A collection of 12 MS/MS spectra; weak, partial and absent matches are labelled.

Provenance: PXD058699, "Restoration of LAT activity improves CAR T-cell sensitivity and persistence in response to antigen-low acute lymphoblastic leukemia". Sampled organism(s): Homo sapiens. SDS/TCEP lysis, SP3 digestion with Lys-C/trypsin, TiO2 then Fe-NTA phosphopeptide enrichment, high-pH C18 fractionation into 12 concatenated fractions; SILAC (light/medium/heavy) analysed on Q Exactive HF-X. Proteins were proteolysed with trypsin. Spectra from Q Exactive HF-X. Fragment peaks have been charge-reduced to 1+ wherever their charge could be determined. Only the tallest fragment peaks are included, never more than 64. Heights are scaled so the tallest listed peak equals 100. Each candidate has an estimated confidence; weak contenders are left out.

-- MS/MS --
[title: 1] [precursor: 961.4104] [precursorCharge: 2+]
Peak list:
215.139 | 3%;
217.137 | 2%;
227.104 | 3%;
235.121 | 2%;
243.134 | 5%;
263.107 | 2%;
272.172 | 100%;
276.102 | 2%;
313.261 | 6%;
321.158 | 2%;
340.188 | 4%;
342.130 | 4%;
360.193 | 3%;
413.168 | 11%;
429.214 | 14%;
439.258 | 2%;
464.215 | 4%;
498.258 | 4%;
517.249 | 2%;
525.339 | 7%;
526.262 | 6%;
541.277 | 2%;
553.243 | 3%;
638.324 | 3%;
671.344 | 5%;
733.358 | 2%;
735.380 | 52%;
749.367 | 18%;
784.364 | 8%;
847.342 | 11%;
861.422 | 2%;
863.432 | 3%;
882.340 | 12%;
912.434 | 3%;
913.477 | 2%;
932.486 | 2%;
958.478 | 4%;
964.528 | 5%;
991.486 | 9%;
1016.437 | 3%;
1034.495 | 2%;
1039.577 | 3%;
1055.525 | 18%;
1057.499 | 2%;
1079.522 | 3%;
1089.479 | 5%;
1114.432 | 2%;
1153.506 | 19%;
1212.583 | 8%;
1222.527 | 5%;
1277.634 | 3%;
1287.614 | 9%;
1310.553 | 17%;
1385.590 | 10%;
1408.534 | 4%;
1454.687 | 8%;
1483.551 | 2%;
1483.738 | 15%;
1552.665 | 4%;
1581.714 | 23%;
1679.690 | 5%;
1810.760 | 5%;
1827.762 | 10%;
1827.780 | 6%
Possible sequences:
1) LEPVYS[+79.9663]PPGS[+79.9663]PPPGDPR	0.99
Explained peaks:
272.172	y2
541.277	y5
638.324	y6
735.380	y7
1153.506	y11
1679.690	y15
243.134	b2
340.188	b3
439.258	b4
861.422	y9-H3PO4
958.478	y10-H3PO4
1055.525	y11-H3PO4
1222.527	y12-H3PO4
1385.590	y13-H3PO4
1581.714	y15-H3PO4
671.344	b6-H3PO4
1552.665	b15-H3PO4
215.139	a2
227.104	int EP
360.193	int PVY
464.215	int PPPGD

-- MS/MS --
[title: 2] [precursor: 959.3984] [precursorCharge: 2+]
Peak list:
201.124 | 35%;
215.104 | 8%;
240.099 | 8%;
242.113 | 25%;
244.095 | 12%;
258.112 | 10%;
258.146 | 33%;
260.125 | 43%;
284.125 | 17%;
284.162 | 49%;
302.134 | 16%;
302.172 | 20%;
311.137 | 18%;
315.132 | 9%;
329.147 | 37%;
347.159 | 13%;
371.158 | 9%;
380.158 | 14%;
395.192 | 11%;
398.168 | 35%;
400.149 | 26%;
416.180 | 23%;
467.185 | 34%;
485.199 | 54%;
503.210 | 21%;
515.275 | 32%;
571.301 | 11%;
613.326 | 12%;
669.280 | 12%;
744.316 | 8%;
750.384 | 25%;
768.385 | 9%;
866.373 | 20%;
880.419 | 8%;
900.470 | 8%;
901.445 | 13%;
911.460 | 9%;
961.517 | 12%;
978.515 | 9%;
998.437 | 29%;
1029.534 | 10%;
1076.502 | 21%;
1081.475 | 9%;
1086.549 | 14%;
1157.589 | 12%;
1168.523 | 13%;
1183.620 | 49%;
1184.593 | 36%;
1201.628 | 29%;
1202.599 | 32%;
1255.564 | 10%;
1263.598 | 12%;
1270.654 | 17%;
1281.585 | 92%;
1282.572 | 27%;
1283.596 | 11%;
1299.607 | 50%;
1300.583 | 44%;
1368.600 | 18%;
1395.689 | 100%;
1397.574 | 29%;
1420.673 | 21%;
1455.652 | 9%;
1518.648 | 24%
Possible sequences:
1) SATSSSPGS[+79.9663]PLHSLETS[+79.9663]L	0.80
Explained peaks:
400.149	y3
866.373	y7
1076.502	y9
1397.574	y12
260.125	b3
347.159	b4
1518.648	b15
201.124	y2-H3PO4
302.172	y3-H3PO4
768.385	y7-H3PO4
978.515	y9-H3PO4
1299.607	y12-H3PO4
242.113	b3-H2O
329.147	b4-H2O
416.180	b5-H2O
503.210	b6-H2O
744.316	b9-H3PO4
1420.673	b15-H3PO4
669.280	int PGS[+79.9663]PLH

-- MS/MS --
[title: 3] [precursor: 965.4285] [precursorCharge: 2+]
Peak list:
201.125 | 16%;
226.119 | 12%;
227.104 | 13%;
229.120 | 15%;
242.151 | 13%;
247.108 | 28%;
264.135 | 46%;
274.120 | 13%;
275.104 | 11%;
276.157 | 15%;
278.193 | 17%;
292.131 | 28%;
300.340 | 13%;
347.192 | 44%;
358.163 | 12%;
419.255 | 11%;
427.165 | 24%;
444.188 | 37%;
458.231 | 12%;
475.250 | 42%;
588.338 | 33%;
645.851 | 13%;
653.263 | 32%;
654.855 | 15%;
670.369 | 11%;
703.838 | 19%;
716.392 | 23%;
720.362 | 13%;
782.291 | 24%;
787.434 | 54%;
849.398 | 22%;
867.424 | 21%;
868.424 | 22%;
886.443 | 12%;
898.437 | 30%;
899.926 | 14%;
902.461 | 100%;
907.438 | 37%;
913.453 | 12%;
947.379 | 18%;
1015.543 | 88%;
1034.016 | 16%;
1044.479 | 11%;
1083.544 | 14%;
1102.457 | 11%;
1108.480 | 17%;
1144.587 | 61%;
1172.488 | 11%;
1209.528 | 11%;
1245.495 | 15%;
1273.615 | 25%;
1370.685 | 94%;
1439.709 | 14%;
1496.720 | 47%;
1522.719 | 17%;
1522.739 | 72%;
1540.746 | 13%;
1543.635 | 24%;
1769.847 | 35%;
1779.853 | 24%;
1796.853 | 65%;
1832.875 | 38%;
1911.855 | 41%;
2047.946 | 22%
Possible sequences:
1) QYTS[+79.9663]PEEIDAQLQAEK	0.95
2) QYT[+79.9663]SPEEIDAQLQAEK	0.05
The site of the modification is ambiguous.
Explained peaks under the best match:
276.157	y2
347.192	y3
475.250	y4
588.338	y5
716.392	y6
787.434	y7
902.461	y8
1015.543	y9
1144.587	y10
1273.615	y11
1370.685	y12
292.131	b2
458.231	y4-NH3
1439.709	y13-H3PO4
720.362	y13-H3PO4++
1540.746	y14-H3PO4
274.120	b2-H2O
275.104	b2-NH3
264.135	a2
201.125	int ID-CO
227.104	int PE
229.120	int ID
242.151	int QL
358.163	int EID

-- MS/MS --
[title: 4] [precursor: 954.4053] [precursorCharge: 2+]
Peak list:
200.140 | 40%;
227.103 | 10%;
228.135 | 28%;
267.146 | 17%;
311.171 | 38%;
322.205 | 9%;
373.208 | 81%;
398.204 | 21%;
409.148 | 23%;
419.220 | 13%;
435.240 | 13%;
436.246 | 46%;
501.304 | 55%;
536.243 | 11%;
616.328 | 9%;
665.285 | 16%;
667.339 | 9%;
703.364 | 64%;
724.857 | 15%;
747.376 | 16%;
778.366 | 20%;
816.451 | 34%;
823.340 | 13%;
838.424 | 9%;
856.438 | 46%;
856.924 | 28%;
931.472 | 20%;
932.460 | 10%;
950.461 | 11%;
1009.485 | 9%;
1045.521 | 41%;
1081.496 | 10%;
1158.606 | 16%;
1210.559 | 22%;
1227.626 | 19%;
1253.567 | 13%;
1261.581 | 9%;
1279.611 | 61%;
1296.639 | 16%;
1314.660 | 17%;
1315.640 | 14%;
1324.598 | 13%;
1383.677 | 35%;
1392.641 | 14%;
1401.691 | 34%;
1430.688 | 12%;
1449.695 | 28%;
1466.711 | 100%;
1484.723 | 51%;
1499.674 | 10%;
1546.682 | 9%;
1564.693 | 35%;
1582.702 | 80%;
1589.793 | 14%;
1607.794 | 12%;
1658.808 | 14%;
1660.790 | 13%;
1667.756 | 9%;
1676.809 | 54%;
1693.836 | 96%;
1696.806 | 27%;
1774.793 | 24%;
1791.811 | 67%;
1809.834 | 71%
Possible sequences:
1) NLT[+79.9663]SSS[+79.9663]LNDISDKPEK	0.80
2) NLT[+79.9663]SS[+79.9663]SLNDISDKPEK	0.15
The site of the modification is ambiguous.
Explained peaks under the best match:
373.208	y3
501.304	y4
616.328	y5
703.364	y6
816.451	y7
931.472	y8
1045.521	y9
1158.606	y10
1499.674	y13
228.135	b2
409.148	b3
1227.626	y11-H3PO4
1314.660	y12-H3PO4
1401.691	y13-H3PO4
1582.702	y14-H3PO4
311.171	b3-H3PO4
398.204	b4-H3PO4
200.140	a2

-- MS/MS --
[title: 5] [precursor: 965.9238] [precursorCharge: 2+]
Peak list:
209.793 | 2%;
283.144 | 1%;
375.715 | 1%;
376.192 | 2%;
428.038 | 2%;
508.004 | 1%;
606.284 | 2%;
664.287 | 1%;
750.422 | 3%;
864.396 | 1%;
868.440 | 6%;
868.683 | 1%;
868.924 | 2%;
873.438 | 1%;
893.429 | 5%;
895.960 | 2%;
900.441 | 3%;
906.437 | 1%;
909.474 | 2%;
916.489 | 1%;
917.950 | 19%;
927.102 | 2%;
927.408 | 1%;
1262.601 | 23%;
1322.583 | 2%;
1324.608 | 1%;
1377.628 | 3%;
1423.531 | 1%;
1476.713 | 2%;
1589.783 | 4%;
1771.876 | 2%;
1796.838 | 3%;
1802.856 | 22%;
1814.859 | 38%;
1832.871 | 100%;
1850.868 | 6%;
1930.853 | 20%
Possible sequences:
1) S[+79.9663]SSLVDIREEETEGGSR	0.45
2) SSS[+79.9663]LVDIREEETEGGSR	0.25
3) SS[+79.9663]SLVDIREEETEGGSR	0.20
The site of the modification is ambiguous.
Explained peaks under the best match:
376.192	y4
606.284	y6
1262.601	y11
1377.628	y12
1476.713	y13
1589.783	y14
873.438	y16-H2O++
1930.853	prec

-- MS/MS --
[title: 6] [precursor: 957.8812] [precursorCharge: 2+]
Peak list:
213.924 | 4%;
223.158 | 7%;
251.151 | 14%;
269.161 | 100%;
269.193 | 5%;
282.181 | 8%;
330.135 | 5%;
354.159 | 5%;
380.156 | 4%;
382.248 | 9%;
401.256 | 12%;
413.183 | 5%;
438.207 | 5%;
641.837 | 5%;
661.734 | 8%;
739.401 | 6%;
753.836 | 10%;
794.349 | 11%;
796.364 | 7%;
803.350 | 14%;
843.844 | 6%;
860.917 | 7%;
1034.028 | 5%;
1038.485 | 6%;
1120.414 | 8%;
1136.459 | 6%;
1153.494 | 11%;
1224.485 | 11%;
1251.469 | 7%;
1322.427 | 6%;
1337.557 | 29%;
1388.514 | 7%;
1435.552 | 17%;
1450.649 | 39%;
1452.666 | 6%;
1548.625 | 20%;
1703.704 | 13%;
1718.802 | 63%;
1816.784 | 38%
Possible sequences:
1) LVS[+79.9663]FHDDS[+79.9663]DEDLLHI	0.99
Explained peaks:
269.161	y2
382.248	y3
739.401	y6
1136.459	y9
1251.469	y10
1388.514	y11
380.156	b3
251.151	y2-H2O
1038.485	y9-H3PO4
1153.494	y10-H3PO4
1703.704	y14-H3PO4
282.181	b3-H3PO4
796.364	b7-H3PO4
1322.427	b11-H3PO4
661.734	b11-H3PO4++
1435.552	b12-H3PO4
1548.625	b13-H3PO4

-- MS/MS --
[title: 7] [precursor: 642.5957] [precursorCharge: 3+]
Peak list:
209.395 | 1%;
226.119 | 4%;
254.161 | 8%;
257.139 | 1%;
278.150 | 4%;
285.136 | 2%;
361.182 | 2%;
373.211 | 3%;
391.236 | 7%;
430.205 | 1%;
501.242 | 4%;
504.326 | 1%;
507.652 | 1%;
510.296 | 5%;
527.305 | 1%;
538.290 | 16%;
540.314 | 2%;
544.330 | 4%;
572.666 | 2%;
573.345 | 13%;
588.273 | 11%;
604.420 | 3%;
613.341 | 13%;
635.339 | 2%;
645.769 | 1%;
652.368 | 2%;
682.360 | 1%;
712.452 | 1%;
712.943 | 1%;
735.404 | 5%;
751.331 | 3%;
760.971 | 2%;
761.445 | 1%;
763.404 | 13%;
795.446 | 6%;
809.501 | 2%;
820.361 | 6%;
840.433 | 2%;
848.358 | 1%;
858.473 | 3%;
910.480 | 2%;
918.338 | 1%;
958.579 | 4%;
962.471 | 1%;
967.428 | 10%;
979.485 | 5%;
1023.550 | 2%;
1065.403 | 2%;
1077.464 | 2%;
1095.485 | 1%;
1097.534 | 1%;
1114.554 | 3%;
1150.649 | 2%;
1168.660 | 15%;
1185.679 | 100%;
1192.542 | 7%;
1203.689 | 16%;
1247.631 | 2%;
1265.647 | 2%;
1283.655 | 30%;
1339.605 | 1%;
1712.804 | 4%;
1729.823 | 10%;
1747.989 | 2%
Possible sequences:
1) RPHFPQFS[+79.9663]YSAS[+79.9663]GRE	0.75
2) RPHFPQFS[+79.9663]YS[+79.9663]ASGRE	0.20
The site of the modification is ambiguous.
Explained peaks under the best match:
361.182	y3
254.161	b2
538.290	b4
635.339	b5
763.404	b6
910.480	b7
1077.464	b8
430.205	y4-H3PO4
501.242	y5-H3PO4
588.273	y6-H3PO4
751.331	y7-H3PO4
918.338	y8-H3PO4
1065.403	y9-H3PO4
645.769	y11-H3PO4++
373.211	b3-H2O
979.485	b8-H3PO4
510.296	a4
735.404	a6

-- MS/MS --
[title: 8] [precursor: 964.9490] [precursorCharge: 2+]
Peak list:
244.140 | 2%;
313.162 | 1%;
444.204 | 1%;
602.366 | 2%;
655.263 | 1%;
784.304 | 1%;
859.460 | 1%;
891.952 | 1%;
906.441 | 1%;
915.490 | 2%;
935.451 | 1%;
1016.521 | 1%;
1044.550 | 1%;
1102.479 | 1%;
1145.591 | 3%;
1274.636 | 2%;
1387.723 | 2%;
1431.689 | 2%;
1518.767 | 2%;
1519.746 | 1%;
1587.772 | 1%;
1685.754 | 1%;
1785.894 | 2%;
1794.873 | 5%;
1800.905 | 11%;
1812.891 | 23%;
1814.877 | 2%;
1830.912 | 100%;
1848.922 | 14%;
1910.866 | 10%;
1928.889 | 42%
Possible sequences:
1) RSS[+79.9663]MIETGQGAEGGLSLR	0.85
Explained peaks:
602.366	y6
859.460	y9
1044.550	y11
1145.591	y12
1274.636	y13
1387.723	y14
1518.767	y15
1685.754	y16
244.140	b2
655.263	b5
784.304	b6
1587.772	y16-H3PO4
313.162	b3-H3PO4
444.204	b4-H3PO4
1928.889	prec
1519.746	y15 M+1

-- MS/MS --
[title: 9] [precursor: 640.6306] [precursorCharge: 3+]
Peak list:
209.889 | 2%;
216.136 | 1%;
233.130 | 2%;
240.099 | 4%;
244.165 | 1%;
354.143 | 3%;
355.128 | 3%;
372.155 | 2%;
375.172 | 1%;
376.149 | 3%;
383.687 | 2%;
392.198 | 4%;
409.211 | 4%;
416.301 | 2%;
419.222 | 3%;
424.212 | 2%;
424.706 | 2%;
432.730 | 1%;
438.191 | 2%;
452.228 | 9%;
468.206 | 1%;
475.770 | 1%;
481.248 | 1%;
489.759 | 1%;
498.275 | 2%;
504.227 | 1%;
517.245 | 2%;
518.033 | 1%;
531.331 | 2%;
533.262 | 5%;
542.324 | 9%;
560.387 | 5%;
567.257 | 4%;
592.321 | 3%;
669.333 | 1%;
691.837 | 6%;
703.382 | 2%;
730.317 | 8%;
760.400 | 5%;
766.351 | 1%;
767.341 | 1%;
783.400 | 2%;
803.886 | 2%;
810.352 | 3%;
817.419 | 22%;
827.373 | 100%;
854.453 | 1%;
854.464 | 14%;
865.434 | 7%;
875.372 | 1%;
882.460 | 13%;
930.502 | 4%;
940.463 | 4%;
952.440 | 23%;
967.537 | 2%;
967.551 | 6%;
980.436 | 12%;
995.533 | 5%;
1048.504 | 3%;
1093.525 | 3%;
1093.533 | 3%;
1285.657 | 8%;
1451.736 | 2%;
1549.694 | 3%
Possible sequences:
1) SKNRNS[+79.9663]NVIPYDYNR	0.90
2) S[+79.9663]KNRNSNVIPYDYNR	0.05
The site of the modification is ambiguous.
Explained peaks under the best match:
452.228	y3
567.257	y4
730.317	y5
827.373	y6
940.463	y7
216.136	b2
980.436	b8
1093.525	b9
810.352	y6-NH3
803.886	y13-H3PO4++
783.400	b7-H3PO4
392.198	b7-H3PO4++
882.460	b8-H3PO4
995.533	b9-H3PO4
498.275	b9-H3PO4++
952.440	a8
376.149	int PYD

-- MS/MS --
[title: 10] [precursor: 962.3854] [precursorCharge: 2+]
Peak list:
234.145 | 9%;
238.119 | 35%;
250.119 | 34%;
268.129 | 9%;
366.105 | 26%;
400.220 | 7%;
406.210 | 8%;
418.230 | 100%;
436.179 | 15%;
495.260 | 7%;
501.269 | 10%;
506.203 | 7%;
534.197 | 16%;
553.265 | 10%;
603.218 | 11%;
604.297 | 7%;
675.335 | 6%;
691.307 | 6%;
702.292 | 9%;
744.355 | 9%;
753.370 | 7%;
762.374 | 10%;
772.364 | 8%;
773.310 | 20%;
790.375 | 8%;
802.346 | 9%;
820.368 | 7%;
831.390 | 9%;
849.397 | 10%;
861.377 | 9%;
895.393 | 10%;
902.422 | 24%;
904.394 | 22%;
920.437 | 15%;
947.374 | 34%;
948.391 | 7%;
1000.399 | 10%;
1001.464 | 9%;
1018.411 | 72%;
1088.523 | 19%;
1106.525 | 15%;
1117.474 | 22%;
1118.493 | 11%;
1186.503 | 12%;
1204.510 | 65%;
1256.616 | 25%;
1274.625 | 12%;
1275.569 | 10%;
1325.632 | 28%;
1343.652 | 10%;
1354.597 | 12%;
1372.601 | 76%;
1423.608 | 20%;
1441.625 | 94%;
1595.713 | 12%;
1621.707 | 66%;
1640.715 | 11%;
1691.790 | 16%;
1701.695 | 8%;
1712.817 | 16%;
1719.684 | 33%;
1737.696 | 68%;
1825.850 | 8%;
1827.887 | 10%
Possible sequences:
1) DAPTS[+79.9663]PASVASSSST[+79.9663]PSSK	0.75
2) DAPT[+79.9663]SPASVASSSST[+79.9663]PSSK	0.10
3) DAPTS[+79.9663]PASVASSS[+79.9663]STPSSK	0.05
The site of the modification is ambiguous.
Explained peaks under the best match:
234.145	y2
418.230	y4
773.310	y7
947.374	y9
1018.411	y10
1117.474	y11
1204.510	y12
1372.601	y14
1737.696	y17
400.220	y4-H2O
501.269	y5-H3PO4
675.335	y7-H3PO4
849.397	y9-H3PO4
920.437	y10-H3PO4
1000.399	y10-H2O
1106.525	y12-H3PO4
1186.503	y12-H2O
1274.625	y14-H3PO4
1354.597	y14-H2O
1441.625	y15-H3PO4
1719.684	y17-H2O
820.368	y17-H3PO4++
366.105	int PTS[+79.9663]
534.197	int PTS[+79.9663]PA
948.391	y9 M+1
1118.493	y11 M+1

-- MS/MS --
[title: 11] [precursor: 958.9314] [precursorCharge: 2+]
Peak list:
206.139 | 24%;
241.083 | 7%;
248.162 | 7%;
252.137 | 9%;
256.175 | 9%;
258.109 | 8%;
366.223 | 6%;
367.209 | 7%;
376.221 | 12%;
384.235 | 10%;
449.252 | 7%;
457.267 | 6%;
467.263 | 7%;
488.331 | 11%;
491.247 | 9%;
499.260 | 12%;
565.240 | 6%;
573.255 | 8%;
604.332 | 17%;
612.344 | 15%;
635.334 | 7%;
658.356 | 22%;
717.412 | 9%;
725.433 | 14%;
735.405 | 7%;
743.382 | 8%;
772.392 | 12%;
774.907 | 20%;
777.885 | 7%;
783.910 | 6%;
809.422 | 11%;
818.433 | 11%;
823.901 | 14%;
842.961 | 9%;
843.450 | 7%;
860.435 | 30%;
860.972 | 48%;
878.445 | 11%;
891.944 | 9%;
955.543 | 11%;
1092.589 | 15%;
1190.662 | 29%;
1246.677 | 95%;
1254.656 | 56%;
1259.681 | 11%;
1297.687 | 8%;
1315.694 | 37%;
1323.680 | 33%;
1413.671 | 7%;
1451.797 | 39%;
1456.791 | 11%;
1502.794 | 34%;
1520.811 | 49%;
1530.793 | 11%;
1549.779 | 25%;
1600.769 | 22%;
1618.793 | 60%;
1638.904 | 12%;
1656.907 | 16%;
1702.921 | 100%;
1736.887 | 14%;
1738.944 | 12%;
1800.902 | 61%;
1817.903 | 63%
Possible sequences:
1) IS[+79.9663]SKS[+79.9663]PGHM[+15.9949]VILDQTK	0.55
2) ISS[+79.9663]KS[+79.9663]PGHM[+15.9949]VILDQTK	0.35
3) IS[+79.9663]S[+79.9663]KSPGHM[+15.9949]VILDQTK	0.05
The site of the modification is ambiguous.
Explained peaks under the best match:
248.162	y2
376.221	y3
491.247	y4
604.332	y5
717.412	y6
1254.656	y11
1190.662	y11-CH4SO
1323.680	y12-H3PO4
565.240	b5-H3PO4

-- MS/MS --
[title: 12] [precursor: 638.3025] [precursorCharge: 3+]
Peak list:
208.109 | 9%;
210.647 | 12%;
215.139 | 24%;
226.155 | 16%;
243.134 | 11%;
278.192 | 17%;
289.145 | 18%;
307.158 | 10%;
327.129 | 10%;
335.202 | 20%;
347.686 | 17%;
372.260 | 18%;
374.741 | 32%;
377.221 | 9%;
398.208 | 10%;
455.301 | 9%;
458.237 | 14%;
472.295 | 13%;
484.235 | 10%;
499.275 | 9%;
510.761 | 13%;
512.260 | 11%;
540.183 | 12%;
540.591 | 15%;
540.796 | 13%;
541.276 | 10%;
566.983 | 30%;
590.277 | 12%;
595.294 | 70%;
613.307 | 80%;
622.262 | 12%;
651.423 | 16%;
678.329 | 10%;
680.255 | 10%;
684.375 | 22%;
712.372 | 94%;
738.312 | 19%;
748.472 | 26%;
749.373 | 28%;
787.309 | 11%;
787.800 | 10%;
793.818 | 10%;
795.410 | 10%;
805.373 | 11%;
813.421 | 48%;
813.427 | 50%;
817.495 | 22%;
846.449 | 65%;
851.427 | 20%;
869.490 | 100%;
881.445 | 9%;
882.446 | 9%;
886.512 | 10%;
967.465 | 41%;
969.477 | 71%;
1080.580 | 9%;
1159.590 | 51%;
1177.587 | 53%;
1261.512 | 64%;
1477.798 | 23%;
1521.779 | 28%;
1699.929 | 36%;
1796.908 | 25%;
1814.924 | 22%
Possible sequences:
1) RPGNSTVTSS[+79.9663]PPVT[+79.9663]PKK	0.95
Explained peaks:
372.260	y3
846.449	y7
512.260	b5
613.307	b6
307.158	b6++
712.372	b7
813.421	b8
455.301	y4-H3PO4
651.423	y6-H3PO4
748.472	y7-H3PO4
374.741	y7-H3PO4++
458.237	y8-H3PO4++
595.294	b6-H2O
347.686	b7-H2O++
795.410	b8-H2O
398.208	b8-H2O++
882.446	b9-H2O
969.477	b10-H3PO4
684.375	a7
226.155	int PK